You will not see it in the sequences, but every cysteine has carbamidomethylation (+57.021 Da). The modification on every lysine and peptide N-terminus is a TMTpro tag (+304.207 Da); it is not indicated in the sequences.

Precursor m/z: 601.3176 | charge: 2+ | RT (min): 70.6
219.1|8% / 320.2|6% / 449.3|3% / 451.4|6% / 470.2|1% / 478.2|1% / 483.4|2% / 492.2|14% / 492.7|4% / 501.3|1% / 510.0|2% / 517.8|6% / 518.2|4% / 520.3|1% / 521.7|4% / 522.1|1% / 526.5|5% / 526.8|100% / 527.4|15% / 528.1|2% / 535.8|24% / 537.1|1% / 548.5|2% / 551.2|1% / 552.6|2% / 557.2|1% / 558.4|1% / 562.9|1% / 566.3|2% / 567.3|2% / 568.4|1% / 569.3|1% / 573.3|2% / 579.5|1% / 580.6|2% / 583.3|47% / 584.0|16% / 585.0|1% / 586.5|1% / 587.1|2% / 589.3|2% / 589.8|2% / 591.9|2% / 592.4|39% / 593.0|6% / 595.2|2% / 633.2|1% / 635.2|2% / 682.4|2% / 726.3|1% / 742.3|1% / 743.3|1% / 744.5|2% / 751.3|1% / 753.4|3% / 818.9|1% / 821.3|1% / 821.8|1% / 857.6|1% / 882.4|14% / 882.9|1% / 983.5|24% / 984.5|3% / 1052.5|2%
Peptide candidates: {"YVDAETSL": "99%"}
PTMs: only the fixed ones
Species: Homo sapiens
Order not fixed by the main ion series: Y1-A4, S7-L8
Fragment ions:
| m/z | ion |
|---|---|
| 219.1 | y2 |
| 320.2 | y3 |
| 449.3 | y4 |
| 592.4 | parent-H2O++ |
| 753.4 | b4 |
| 882.4 | b5 |
| 983.5 | b6 |
| 984.5 | b6 iso1 |

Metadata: Sample species: Homo sapiens. Conditions of this sample: material: cultured cells; mixed conditions: mesothelioma patient-derived cell lines 7T, 8T, 13T and healthy primary control cells. Proteolytic enzyme: trypsin. Instrument = Orbitrap Fusion Lumos; fragmentation = CID. Fragments were measured at unit resolution, so match them within 0.5 m/z.